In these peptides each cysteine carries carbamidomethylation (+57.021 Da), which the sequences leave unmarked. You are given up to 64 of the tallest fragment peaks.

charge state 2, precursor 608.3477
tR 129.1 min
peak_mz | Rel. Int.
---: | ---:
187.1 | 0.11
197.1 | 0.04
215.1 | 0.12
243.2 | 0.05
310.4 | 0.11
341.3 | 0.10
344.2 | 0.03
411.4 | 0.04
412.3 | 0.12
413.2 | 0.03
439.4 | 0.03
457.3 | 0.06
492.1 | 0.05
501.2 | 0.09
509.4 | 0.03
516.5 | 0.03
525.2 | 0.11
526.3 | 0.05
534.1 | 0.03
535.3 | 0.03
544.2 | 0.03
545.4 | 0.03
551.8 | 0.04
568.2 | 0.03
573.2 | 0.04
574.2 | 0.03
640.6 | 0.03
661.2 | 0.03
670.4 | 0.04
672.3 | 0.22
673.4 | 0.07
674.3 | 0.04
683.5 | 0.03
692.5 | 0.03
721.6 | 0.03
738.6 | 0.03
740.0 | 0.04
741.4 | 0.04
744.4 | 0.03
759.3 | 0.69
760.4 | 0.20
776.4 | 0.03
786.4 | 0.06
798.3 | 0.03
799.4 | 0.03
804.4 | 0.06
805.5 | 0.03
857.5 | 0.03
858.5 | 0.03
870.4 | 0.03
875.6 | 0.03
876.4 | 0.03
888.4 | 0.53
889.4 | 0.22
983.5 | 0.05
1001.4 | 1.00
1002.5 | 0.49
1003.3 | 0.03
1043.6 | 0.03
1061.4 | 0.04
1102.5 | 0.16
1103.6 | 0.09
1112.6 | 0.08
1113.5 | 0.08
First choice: ITLESFLAWK(+8)
P(correct): 99%
PTMs: a heavy SILAC label on K10 | Molecular formula: C53[13C]6H90N10[15N]2O15 | Calculated mass: 1214.6791 Da | Error: +1.5 ppm | Share of listed intensity explained: 78% | Cleavages seen: 9 of 9 | Protein match: Zinc finger CCCH domain-containing protein 15 (ZC3H15, Q8WU90) | Protein positions: 250-259 | Observed mass: 1214.681 Da | Stretches of unproven order: none
Explained peaks: 187.1 = a2 | 197.1 = b2-H2O | 215.1 = b2 | 341.3 = y2 | 412.3 = y3 | 413.2 = y3 13C | 457.3 = b4 | 501.2 = y8++ | 525.2 = y4 | 544.2 = b5 | 551.8 = y9++ | 672.3 = y5 | 741.4 = y6-H2O | 759.3 = y6 | 760.4 = y6 13C | 776.4 = a7 | 786.4 = b7-H2O | 804.4 = b7 | 805.5 = b7 13C | 857.5 = b8-H2O | 870.4 = y7-H2O | 888.4 = y7 | 889.4 = y7 13C | 983.5 = y8-H2O | 1001.4 = y8 | 1002.5 = y8 13C | 1061.4 = b9 | 1102.5 = y9 | 1103.6 = y9 13C

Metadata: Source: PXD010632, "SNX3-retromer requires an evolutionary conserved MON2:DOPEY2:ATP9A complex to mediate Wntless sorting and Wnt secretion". This sample is of Homo sapiens origin. The sample: strain: RPE-1; material: cell lysate; extract: GFP nanotrap immunoprecipitation; silac channels: GFP (light), GFP-SNX3 (medium), GFP-SNX12 (heavy). Proteolytic enzyme: trypsin. The mass spectrometer used was LTQ Orbitrap Velos, with CID as the fragmentation method. Low-resolution MS/MS; allow 0.5 m/z on fragment masses.